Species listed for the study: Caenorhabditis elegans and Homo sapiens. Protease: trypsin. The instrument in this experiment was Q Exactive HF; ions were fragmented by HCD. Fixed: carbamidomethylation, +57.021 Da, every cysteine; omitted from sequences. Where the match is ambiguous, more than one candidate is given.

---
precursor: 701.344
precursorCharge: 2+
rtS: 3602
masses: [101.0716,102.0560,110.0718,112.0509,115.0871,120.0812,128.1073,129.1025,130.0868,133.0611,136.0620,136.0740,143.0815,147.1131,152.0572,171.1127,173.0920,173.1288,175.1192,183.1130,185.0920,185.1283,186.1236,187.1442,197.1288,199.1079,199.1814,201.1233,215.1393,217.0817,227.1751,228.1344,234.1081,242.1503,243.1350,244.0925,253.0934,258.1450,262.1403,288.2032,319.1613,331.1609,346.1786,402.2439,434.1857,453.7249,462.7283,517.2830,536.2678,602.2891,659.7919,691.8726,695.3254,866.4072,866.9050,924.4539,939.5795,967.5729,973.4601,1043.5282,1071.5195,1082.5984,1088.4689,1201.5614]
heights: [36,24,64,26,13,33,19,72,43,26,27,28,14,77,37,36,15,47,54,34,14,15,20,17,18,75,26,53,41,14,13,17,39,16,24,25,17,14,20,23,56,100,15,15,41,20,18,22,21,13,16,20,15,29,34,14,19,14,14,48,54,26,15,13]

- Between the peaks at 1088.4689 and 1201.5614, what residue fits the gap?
  The gap equals 113.0925 and corresponds to leucine or isoleucine (L/I), which has a residue mass of 113.0841.

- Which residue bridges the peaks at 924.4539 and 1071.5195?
  Gap 147.0656: phenylalanine (F), residue mass 147.0684.

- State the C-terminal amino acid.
  Asparagine [N].

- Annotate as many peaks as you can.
  110.0718 = imm H; 120.0812 = imm F; 133.0611 = y1; 173.1288 = a2; 183.1130 = b2-H2O; 201.1233 = b2; 217.0817 = y2-NH3; 234.1081 = y2; 331.1609 = y3; 346.1786 = internal FPT; 453.7249 = b8-H2O^2; 462.7283 = b8^2; 536.2678 = b9^2; 924.4539 = b8; 973.4601 = y8; 1043.5282 = a9; 1071.5195 = b9; 1088.4689 = y9; 1201.5614 = y10

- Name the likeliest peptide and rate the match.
  VTIDDRHSFPTN, probability 0.99

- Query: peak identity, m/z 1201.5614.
  m/z 1201.5614 is labelled y10, which refers to the last 10 residues (IDDRHSFPTN), charge 1+.

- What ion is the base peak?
  m/z 331.1609 represents y3, namely the last 3 residues (PTN), charge 1+.

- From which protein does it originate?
  Translocon-associated protein subunit beta (trap-2, Q22169, Caenorhabditis elegans), residues 61 to 72.

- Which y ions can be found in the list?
  y1, y2, y3, y8, y9 and y10.